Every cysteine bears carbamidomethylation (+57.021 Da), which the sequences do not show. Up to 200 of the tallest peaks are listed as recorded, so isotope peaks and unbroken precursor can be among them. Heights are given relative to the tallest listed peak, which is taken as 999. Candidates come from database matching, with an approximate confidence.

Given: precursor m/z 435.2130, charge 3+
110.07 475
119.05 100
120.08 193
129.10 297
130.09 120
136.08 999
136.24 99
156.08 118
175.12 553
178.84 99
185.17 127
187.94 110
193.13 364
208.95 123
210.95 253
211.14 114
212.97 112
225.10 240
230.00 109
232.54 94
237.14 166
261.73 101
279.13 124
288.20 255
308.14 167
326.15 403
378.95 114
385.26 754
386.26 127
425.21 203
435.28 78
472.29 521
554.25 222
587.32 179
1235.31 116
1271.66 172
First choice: TSHVEYDSPIR
How sure: 99%
Matched intensity: 68% | Bond coverage: 8 of 10 | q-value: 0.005 | Species: Acinetobacter junii | Measured neutral mass: 1302.617 Da | Specificity: one end was not made by the enzyme
Fragment assignments: 110.07: imm. H | 136.08: imm. Y | 175.12: y1+ | 193.13: y3++ | 211.14: internal PI | 225.10: internal SH | 237.14: internal HV | 288.20: y2+ | 308.14: b3-H2O+ | 326.15: b3+ | 385.26: y3+ | 386.26: y3+ iso1 | 425.21: b4+ | 472.29: y4+ | 554.25: b5+ | 587.32: y5+

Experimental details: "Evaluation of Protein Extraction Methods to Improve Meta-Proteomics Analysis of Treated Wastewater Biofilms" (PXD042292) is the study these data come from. Proteins were cut into peptides with trypsin. The instrument was Q Exactive HF.